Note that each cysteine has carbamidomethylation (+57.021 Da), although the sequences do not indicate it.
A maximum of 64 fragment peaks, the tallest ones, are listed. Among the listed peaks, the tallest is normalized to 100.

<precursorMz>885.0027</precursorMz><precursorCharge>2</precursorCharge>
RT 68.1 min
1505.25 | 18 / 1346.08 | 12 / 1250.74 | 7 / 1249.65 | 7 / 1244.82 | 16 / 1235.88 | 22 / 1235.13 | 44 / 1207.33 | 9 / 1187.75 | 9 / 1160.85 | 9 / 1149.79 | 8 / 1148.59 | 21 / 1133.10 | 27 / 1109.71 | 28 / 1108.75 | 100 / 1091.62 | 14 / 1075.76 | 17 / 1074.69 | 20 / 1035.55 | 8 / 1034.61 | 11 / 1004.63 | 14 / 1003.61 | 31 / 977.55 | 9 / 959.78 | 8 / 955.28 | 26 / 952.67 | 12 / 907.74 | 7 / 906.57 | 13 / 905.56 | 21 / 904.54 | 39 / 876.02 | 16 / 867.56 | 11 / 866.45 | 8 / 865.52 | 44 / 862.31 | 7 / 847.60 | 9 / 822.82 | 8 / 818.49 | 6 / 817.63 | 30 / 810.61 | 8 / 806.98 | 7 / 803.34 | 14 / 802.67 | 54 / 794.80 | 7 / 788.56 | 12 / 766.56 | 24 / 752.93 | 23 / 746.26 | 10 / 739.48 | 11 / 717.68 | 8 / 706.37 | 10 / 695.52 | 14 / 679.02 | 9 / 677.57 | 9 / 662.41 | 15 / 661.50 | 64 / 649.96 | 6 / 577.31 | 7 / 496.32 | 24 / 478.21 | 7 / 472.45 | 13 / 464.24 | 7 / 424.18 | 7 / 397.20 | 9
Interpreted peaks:
- y6, 661.50
- y6 M+1, 662.41
- b8-H2O, 677.57
- b8, 695.52
- b15^2+, 717.68
- b9, 766.56
- b17^2+, 802.67
- y7, 817.63
- y7 M+1, 818.49
- b10-H2O, 847.60
- b10, 865.52
- b10 M+1, 866.45
- precursor-H2O^2+, 876.02
- y8, 904.54
- y8 M+1, 905.56
- b11, 952.67
- y9, 1003.61
- y9 M+1, 1004.63
- y10, 1074.69
- y10 M+1, 1075.76
- b12-NH3, 1091.62
- b12, 1108.75
- b12 M+1, 1109.71
- y11, 1187.75
- y12, 1244.82
Best candidate: APAIATGLAVSRPDLAVF
P(correct): 0.99
Alternatives: -
Modified residues: none
Calculated mass: 1767.9883 Da
Error: +1.4 ppm
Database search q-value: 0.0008
Precursor neutral mass: 1767.991 Da
Order not fixed by the main ion series: A1-T6, P13-L15, A16-V17

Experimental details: Sample: Cutibacterium granulosum DSM 20700. Protein digestion was performed with trypsin. Which instrument and fragmentation? Orbitrap Fusion Lumos and CID. Low-resolution MS/MS; allow 0.5 m/z on fragment masses.